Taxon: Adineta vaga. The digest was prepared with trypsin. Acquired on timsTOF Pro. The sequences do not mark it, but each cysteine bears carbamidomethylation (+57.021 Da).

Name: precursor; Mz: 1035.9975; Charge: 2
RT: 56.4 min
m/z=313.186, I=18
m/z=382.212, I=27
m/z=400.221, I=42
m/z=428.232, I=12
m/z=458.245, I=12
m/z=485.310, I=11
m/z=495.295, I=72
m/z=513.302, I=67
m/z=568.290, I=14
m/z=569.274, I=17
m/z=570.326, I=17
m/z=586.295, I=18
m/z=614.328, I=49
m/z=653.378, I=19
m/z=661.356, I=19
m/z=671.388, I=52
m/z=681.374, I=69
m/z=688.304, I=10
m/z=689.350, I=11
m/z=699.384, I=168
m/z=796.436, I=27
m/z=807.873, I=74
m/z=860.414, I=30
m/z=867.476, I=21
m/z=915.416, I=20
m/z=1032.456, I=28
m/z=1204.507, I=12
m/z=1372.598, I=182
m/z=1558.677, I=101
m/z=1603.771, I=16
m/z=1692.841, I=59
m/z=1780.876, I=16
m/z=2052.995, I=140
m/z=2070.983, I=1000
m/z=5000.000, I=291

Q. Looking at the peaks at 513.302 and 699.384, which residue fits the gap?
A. The gap amounts to 186.082; the matching residue is tryptophan (W) at residue mass 186.079.

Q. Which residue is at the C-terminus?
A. K, lysine.

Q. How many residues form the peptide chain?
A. Number of residues: 20.

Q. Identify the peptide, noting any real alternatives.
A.
#1 IQASIWPAGDGDGNENADIK | high

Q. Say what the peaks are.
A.
313.186,b(3)
382.212,b(4)-H2O
400.221,b(4)
485.310,a(5)
495.295,b(5)-H2O
513.302,b(5)
671.388,a(6)
681.374,b(6)-H2O
689.350,y(6)
699.384,b(6)
796.436,b(7)
860.414,y(8)
867.476,b(8)
915.416,y(18)^2+
1032.456,y(10)
1204.507,y(12)
1372.598,y(14)
1558.677,y(15)
2070.983,precursor

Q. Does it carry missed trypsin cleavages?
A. No missed sites.